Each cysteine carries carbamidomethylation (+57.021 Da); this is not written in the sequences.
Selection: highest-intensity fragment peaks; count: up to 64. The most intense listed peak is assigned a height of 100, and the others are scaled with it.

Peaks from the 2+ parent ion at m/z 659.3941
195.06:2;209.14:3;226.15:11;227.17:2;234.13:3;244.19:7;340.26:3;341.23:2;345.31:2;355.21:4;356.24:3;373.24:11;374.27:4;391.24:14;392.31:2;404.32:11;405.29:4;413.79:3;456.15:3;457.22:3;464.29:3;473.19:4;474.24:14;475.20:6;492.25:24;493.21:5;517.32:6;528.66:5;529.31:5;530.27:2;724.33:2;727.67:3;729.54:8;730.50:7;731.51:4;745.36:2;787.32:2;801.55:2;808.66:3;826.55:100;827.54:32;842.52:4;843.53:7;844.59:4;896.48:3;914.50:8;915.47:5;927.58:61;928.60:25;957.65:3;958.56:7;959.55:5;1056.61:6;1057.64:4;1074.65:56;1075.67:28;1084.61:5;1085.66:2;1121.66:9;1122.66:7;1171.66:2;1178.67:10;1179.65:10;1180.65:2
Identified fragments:
| m/z | ion |
|---|---|
| 234.13 | y(2) |
| 404.32 | y(4) |
| 517.32 | y(5) |
| 729.54 | y(7) |
| 826.55 | y(8) |
| 413.79 | y(8)++ |
| 927.58 | y(9) |
| 1074.65 | y(10) |
| 244.19 | b(2) |
| 391.24 | b(3) |
| 492.25 | b(4) |
| 801.55 | b(7) |
| 914.50 | b(8) |
| 1084.61 | b(10) |
| 1171.66 | b(11) |
| 226.15 | b(2)-H2O |
| 373.24 | b(3)-H2O |
| 474.24 | b(4)-H2O |
| 896.48 | b(8)-H2O |
| 392.31 | b(3) iso1 |
| 493.21 | b(4) iso1 |
| 827.54 | y(8) iso1 |
| 915.47 | b(8) iso1 |
| 928.60 | y(9) iso1 |
| 1075.67 | y(10) iso1 |
| 1085.66 | b(10) iso1 |
Ranked matches:
- DKFTPVLIGISK, firm
PTMs: none | Elemental formula: C62H104N14O17 | Precursor mass error: +2.5 ppm | Explained intensity: 73% | Residues whose order the peaks leave open: D1-K2, V6-L7, G9-I10

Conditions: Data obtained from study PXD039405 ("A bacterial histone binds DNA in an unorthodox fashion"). Experimental condition: organism: Bdellovibrio bacteriovorus; material: cells; extract: sucrose gradient top fraction (soluble cytosolic proteins); method: LTQ Orbitrap Velos, CID, 120 min stepped gradient. The peptides come from proteins digested with trypsin. The method of fragmentation was CID. The fragment scans are low resolution (about ±0.5 m/z).